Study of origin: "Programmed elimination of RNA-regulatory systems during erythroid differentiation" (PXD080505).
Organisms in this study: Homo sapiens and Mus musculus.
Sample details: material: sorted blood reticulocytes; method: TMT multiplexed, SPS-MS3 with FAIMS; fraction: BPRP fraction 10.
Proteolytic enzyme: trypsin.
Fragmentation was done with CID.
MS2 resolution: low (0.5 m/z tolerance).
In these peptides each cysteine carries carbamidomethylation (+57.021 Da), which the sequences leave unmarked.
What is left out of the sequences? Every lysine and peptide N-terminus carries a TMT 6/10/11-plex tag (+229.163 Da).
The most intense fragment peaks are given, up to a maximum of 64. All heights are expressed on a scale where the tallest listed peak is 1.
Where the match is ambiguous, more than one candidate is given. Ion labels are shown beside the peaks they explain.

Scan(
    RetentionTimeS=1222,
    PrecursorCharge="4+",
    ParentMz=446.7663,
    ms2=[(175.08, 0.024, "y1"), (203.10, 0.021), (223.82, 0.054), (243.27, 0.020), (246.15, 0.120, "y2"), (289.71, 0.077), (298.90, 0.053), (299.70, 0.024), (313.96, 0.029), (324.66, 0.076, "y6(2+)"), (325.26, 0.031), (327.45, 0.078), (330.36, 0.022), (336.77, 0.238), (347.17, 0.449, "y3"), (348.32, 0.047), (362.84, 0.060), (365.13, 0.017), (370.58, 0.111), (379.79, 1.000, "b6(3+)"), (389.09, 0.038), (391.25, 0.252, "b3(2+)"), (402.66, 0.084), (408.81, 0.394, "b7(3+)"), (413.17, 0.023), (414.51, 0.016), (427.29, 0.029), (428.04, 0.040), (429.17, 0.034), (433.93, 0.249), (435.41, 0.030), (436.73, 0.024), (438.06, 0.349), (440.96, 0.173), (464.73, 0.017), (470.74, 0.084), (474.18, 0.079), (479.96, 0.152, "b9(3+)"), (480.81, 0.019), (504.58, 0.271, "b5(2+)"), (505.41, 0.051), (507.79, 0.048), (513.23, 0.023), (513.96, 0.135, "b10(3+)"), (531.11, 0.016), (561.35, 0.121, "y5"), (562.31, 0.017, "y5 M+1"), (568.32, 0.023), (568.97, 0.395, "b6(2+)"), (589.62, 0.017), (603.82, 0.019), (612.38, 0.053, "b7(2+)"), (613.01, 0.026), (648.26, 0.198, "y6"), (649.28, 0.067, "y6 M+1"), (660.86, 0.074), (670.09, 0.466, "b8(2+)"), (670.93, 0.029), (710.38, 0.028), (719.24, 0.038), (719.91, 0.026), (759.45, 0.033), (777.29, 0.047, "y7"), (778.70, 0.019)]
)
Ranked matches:
#1 KHGLLESDVTAR, probability 0.99
Formula: C72[13C]8H136N20[15N]2O23; Calculated monoisotopic mass: 1783.0358 Da; Error: +0.2 ppm; Matched intensity: 62%; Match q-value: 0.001; Organism: Mus musculus; Observed mass: 1783.036 Da